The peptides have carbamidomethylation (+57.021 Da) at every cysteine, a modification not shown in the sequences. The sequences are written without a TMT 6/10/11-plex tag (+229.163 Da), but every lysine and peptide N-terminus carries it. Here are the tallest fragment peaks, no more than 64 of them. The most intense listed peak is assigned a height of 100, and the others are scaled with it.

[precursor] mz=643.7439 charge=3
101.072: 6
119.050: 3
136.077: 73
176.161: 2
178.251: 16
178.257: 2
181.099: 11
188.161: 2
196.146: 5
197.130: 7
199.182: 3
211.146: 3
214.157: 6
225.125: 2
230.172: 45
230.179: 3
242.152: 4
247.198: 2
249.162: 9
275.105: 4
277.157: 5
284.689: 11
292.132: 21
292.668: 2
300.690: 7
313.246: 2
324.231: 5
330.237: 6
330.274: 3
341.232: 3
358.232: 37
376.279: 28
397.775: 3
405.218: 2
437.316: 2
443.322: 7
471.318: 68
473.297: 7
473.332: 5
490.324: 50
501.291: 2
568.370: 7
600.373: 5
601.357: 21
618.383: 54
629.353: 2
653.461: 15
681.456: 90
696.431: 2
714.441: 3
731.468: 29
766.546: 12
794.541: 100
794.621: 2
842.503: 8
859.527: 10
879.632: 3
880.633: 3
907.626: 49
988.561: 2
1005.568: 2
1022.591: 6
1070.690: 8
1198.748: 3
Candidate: QLPLLLYQIQNK, 0.99
Mods: only the fixed ones
Chemical formula: C85[13C]8H155N19[15N]2O22
Intensity explained: 88%
Protein's organism: Desulfitobacterium hafniense
Observed mass: 1928.210 Da
Order not fixed by the main ion series: none
Marked peaks:
y1: 376.279
y2: 490.324
y3: 618.383
y4: 731.468
y5: 859.527
y6: 1022.591
b1: 358.232
b2: 471.318
b3: 568.370
b4: 681.456
b5: 794.541
b6: 907.626
b7: 1070.690
b8: 1198.748
y2-NH3: 473.297
y3-H2O: 600.373
y3-NH3: 601.357
y4-NH3: 714.441
y5-NH3: 842.503
y6-NH3: 1005.568
a1: 330.237
a2: 443.322
a4: 653.461
a5: 766.546
a6: 879.632
internal LP: 211.146
internal QI-CO: 214.157
internal QI: 242.152
internal LY-CO: 249.162
internal LY: 277.157
internal YQ: 292.132
internal LPL: 324.231
internal LYQ: 405.218
internal LPLL: 437.316
Q immonium: 101.072
Y immonium: 136.077
tag ion: 230.172
a6 isotope: 880.633

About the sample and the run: Species of origin: Desulfitobacterium hafniense DCB-2. Recorded for this sample: strain: DCB-2; material: cells; extract: OFF-Gel peptide fraction; fraction: 12. Peptides were produced with trypsin as the protease. Peptides were fragmented with HCD and the spectra were recorded on Orbitrap Fusion Lumos.